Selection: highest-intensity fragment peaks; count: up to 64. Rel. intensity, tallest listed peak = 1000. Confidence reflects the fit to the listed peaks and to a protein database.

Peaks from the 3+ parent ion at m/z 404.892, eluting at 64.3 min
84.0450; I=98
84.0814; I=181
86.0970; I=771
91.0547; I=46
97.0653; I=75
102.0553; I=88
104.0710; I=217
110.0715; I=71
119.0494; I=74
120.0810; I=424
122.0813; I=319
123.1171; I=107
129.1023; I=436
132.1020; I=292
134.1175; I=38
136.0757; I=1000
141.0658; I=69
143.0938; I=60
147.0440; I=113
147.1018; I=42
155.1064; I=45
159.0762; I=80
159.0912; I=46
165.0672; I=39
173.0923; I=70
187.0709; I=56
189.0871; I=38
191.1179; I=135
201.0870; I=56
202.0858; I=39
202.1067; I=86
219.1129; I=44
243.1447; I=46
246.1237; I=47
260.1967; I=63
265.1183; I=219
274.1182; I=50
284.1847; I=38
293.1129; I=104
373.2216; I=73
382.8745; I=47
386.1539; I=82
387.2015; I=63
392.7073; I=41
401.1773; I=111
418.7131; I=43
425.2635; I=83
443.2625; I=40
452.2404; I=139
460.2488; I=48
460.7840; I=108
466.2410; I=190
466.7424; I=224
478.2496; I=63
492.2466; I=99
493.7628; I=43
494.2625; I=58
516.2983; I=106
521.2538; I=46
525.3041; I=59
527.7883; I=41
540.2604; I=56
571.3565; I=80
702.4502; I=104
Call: YEAFSKNLKL, 0.99
Cleavages seen: 6 of 9
From protein: Heat shock protein HSP 90-beta (HSP90AB1, P08238)
Taxon: Homo sapiens
Peak identities:
Imm-E-H2O	84.0450
Imm-K-NH3	84.0814
Imm-L/I	86.0970
Imm-E	102.0553
Imm-F	120.0810
y1	132.1020
Imm-Y	136.0757
int. EA-CO	173.0923
int. AF-CO	191.1179
int. EA	201.0870
int. AF	219.1129
int. KN	243.1447
y2	260.1967
a2	265.1183
b2	293.1129
y7++	425.2635
int. SKNL	443.2625
y8++	460.7840
y9-H2O++	516.2983
y9++	525.3041
y6	702.4502

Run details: Material from Homo sapiens was analysed. Experimental condition: strain: HMy2.C1R transfected with HLA-B*40:02; material: B lymphoblastoid cells; extract: HLA class I-bound peptides (W6/32 immunoaffinity, acid elution). The peptides went into the measurement without being digested by a protease. Peptides were fragmented with HCD and the spectra were recorded on Q Exactive.